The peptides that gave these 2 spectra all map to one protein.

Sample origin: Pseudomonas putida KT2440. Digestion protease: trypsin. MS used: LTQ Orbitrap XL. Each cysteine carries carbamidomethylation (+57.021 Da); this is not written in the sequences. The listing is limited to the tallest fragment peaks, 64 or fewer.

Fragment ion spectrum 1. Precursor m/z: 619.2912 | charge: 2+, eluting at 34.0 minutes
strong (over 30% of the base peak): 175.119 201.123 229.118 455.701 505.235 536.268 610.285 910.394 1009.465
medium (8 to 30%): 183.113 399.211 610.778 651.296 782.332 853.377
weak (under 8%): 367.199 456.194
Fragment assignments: 175.119 is y1 | 399.211 is y3 | 536.268 is y4 | 651.296 is y5 | 782.332 is y6 | 853.377 is y7 | 910.394 is y8 | 455.701 is y8++ | 1009.465 is y9 | 505.235 is y9++ | 229.118 is b2 | 367.199 is b4-H2O | 201.123 is a2 | 610.285 is p-H2O++ | 610.778 is p-NH3++
Candidates:
1) EVVGAMDHSHR (firm)

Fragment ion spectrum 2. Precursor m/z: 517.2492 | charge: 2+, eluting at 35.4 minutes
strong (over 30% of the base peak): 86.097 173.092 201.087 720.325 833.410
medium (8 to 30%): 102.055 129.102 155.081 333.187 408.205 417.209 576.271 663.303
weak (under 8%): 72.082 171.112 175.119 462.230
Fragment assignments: 175.119 is y1 | 333.187 is y3 | 462.230 is y4 | 576.271 is y5 | 663.303 is y6 | 720.325 is y7 | 833.410 is y8 | 417.209 is y8++ | 201.087 is b2 | 408.205 is y8-H2O++ | 173.092 is a2 | 171.112 is int. LG | 86.097 is imm. L/I | 102.055 is imm. E
Candidates:
1) AELGSNETGR (firm)

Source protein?
Methyl-accepting chemotaxis transducer (PP_3557, Q88H08).

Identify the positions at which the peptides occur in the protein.
AELGSNETGR (145-154), EVVGAMDHSHR (613-623).

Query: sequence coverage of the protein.
They cover 21 of 714 residues (3%).